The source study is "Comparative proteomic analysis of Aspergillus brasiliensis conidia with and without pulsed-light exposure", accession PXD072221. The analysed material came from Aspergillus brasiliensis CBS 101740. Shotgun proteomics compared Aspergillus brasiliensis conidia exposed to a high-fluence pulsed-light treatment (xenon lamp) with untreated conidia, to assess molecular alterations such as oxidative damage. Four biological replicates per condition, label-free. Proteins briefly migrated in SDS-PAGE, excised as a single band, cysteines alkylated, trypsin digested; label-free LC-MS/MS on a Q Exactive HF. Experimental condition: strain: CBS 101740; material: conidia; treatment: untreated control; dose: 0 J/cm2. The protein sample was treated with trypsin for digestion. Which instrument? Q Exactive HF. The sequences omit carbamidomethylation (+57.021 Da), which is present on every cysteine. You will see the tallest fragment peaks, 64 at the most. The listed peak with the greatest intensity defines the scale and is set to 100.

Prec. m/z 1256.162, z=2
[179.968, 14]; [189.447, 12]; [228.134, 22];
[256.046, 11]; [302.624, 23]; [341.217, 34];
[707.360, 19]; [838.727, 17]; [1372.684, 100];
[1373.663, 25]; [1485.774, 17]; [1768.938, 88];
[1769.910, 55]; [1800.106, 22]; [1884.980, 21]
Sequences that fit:
  NLLSTVDPSVIPIDELVSEVESR	60%
  none of these	40%
Precursor neutral mass: 2510.309 Da
Matched peaks: 228.134 [b2] | 341.217 [b3] | 1372.684 [y12] | 1485.774 [y13] | 1768.938 [y16]